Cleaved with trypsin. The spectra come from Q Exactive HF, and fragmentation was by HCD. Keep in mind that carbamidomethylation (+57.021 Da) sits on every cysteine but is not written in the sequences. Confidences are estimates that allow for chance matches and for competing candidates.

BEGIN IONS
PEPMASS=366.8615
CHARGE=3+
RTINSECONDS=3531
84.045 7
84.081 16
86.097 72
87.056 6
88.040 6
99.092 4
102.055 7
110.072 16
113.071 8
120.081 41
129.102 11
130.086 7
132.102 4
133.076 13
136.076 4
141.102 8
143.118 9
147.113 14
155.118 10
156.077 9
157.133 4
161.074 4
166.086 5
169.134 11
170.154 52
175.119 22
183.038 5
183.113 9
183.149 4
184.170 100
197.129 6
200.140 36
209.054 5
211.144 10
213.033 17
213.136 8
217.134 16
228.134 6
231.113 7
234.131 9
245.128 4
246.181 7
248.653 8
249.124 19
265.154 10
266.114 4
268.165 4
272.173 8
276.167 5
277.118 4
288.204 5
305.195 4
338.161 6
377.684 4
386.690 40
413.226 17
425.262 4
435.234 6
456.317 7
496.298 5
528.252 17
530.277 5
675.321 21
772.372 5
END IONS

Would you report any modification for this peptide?
No, none to report.

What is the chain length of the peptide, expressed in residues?
Number of residues: 9.

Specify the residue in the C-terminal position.
It is arginine (R).

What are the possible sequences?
{"NIVPFDHTR": "99%"}

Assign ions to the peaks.
86.097	immonium L/I
120.081	immonium F
386.690	y6++
200.140	a2
175.119	y1
675.321	y5
413.226	y3
528.252	y4
110.072	immonium H
228.134	b2
87.056	a1
338.161	y5++
88.040	immonium D
772.372	y6
276.167	y2
377.684	y6-H2O++

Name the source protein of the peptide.
Tyrosine-protein phosphatase non-receptor type ptp-2 (ptp-2, G5EC24, Caenorhabditis elegans), residues 300 to 308.

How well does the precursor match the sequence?
The calculated m/z is 366.8612, so the error is +0.8 ppm.

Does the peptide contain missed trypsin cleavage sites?
None.

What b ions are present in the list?
b2.